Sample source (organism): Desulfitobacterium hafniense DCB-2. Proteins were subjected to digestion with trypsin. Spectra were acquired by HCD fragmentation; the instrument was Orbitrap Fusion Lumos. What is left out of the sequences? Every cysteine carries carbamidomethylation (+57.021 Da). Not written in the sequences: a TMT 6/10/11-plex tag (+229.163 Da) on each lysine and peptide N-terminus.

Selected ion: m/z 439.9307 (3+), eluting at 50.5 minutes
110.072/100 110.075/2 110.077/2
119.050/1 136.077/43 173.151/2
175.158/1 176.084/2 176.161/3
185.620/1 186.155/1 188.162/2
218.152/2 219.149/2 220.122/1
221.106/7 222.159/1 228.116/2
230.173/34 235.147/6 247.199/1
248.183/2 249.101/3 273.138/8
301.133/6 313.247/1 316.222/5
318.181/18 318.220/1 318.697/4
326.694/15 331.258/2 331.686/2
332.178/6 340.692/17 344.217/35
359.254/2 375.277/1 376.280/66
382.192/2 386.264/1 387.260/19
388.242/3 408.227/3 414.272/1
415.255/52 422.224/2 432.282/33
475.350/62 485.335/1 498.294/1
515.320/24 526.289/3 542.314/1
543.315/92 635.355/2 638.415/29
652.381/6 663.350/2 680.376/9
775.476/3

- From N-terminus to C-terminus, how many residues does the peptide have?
  Its length is 7 residues.

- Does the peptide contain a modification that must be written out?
  No.

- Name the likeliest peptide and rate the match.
  NAQHYVK (99%)

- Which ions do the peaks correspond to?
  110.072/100[imm. H] 110.075/2[n/a] 110.077/2[n/a]
119.050/1[n/a] 136.077/43[imm. Y] 173.151/2[n/a]
175.158/1[n/a] 176.084/2[n/a] 176.161/3[n/a]
185.620/1[n/a] 186.155/1[n/a] 188.162/2[n/a]
218.152/2[n/a] 219.149/2[n/a] 220.122/1[n/a]
221.106/7[n/a] 222.159/1[n/a] 228.116/2[n/a]
230.173/34[whole tag] 235.147/6[n/a] 247.199/1[n/a]
248.183/2[n/a] 249.101/3[n/a] 273.138/8[HY-CO internal]
301.133/6[HY internal] 313.247/1[n/a] 316.222/5[a1]
318.181/18[n/a] 318.220/1[n/a] 318.697/4[n/a]
326.694/15[n/a] 331.258/2[n/a] 331.686/2[b4-H2O++]
332.178/6[b4-NH3++] 340.692/17[b4++] 344.217/35[b1]
359.254/2[y1-NH3] 375.277/1[n/a] 376.280/66[y1]
382.192/2[n/a] 386.264/1[n/a] 387.260/19[a2]
388.242/3[y4++] 408.227/3[n/a] 414.272/1[n/a]
415.255/52[b2] 422.224/2[b5++] 432.282/33[n/a]
475.350/62[y2] 485.335/1[n/a] 498.294/1[n/a]
515.320/24[a3] 526.289/3[b3-NH3] 542.314/1[n/a]
543.315/92[b3] 635.355/2[n/a] 638.415/29[y3]
652.381/6[a4] 663.350/2[b4-NH3] 680.376/9[b4]
775.476/3[y4]

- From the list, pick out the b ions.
  b1, b2, b3, b4 and b5.

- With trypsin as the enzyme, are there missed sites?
  No missed sites.

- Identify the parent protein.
  Periplasmic solute binding protein (Dhaf_2998, B8FYU8), residues 167 to 173.

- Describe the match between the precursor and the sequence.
  Computed m/z 439.9275, giving +7.3 ppm error.